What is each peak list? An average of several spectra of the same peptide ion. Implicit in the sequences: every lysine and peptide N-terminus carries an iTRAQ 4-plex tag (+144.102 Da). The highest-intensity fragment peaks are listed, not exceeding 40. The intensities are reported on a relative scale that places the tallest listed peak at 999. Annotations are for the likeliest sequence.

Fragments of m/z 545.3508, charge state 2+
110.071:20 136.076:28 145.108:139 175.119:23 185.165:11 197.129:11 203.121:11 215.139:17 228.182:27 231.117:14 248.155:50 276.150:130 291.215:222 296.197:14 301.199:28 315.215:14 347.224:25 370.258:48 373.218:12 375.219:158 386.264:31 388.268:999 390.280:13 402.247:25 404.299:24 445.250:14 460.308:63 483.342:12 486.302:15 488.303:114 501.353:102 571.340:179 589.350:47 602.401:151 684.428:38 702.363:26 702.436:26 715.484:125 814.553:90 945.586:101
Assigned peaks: intact tag (145.108) | int. IT-H2O (197.129) | int. IT (215.139) | a1 (248.155) | b1 (276.150) | y1 (291.215) | a2 (347.224) | y2-H2O (370.258) | b2 (375.219) | y2 (388.268) | a3 (460.308) | y3-H2O (483.342) | b3 (488.303) | y3 (501.353) | b4-H2O (571.340) | b4 (589.350) | y4 (602.401) | b5-H2O (684.428) | b5 (702.436) | y5 (715.484) | y6 (814.553)
First choice: MVITLPK
Estimated confidence: 99%
Calculated monoisotopic mass: 1088.6871 Da
Backbone bonds with an ion: 6 of 6
Protein: Superoxide dismutase [Fe] (SODB, Q8IAY6)
Location: 1-7
Taxon: Plasmodium falciparum
Residues the ladder does not order: none

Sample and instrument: Organism(s): Plasmodium falciparum. Fragment ions were generated by HCD.